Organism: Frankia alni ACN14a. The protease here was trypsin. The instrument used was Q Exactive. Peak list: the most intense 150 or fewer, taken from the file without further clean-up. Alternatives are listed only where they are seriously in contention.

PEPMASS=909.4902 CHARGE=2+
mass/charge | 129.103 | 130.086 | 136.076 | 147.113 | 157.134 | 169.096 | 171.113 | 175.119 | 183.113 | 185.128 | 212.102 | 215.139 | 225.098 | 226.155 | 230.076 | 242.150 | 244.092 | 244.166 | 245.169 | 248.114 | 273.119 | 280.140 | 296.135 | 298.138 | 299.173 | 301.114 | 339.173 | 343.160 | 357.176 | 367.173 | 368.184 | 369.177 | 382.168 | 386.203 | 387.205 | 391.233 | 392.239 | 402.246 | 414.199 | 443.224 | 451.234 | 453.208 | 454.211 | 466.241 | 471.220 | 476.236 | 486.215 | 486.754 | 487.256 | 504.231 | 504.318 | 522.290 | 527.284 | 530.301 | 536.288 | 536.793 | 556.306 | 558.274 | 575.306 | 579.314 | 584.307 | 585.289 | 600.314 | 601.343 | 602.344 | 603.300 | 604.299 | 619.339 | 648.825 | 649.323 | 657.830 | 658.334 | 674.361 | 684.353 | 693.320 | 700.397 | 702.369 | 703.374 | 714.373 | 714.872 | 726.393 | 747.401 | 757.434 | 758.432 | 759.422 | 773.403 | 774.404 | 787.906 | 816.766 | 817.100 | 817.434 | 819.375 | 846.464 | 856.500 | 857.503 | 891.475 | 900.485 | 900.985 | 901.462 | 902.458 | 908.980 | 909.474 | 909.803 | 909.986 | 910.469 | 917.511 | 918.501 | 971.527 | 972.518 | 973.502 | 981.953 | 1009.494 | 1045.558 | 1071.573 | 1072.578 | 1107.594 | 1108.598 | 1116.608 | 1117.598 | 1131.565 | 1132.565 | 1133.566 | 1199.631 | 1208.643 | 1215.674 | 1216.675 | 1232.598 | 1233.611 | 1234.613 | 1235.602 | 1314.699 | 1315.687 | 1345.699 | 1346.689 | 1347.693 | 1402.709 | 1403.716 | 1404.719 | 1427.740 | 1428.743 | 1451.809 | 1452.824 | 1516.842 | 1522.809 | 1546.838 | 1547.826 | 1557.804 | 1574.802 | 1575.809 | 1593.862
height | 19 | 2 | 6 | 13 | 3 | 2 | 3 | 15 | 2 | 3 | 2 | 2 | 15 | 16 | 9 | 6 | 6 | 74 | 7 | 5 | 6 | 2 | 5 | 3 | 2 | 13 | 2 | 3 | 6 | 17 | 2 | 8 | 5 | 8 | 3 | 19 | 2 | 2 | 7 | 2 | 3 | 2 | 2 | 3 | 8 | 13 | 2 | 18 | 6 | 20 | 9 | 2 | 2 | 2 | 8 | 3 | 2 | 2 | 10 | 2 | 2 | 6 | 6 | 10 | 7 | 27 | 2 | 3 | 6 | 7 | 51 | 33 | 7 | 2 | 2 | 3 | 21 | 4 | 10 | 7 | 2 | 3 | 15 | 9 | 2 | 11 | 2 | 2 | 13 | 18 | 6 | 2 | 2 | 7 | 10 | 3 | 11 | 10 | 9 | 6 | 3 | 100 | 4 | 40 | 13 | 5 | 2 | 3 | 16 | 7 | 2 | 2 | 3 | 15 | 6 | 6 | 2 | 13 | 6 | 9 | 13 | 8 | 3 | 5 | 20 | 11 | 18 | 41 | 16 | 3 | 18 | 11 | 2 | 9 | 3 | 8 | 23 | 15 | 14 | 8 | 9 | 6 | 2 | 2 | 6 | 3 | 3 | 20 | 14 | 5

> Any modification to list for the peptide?
Negative.

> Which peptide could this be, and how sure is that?
- HSAAHVVAQAVQDLFPK 0.99

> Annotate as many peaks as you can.
y1-H2O 129.10
y1-NH3 130.09
y1 147.11
VA internal 171.11
b2 225.10
y2-H2O 226.16
QD internal 244.09
y2 244.17
y2 13C 245.17
AAH internal 280.14
b3 296.14
VAQ internal 299.17
VQD internal 343.16
QDL internal 357.18
b4 367.17
y3 391.23
y3 13C 392.24
AVQD internal 414.20
b9²⁺ 451.23
a5 476.24
b5-H2O 486.22
b10²⁺ 486.75
b10²⁺ 13C 487.26
b5 504.23
y4 504.32
b11-H2O²⁺ 527.28
b11²⁺ 536.29
b11²⁺ 13C 536.79
a6 575.31
b6-H2O 585.29
b12²⁺ 600.31
y5-H2O 601.34
y5-H2O 13C 602.34
b6 603.30
b6 13C 604.30
y5 619.34
b13-H2O²⁺ 648.83
b13-NH3²⁺ 649.32
b13²⁺ 657.83
b13²⁺ 13C 658.33
b7-H2O 684.35
b7 702.37
b7 13C 703.37
b14²⁺ 714.37
b14²⁺ 13C 714.87
y13²⁺ 726.39
y6 747.40
b8 773.40
b8 13C 774.40
b15²⁺ 787.91
y7 846.46
p-H2O²⁺ 900.49
p-H2O²⁺ 13C 900.99
b9 901.46
b9 13C 902.46
y8 917.51
y9 1045.56
b11 1071.57
b11 13C 1072.58
y10 1116.61
b12 1199.63
y11 1215.67
y11 13C 1216.68
b14 1427.74
b14 13C 1428.74
y13 1451.81
y13 13C 1452.82
b15-NH3 1557.80
b15 1574.80
b15 13C 1575.81
y15 1593.86

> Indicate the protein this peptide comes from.
Threonine--tRNA ligase (thrS, Q0RFD7), residues 101 to 117.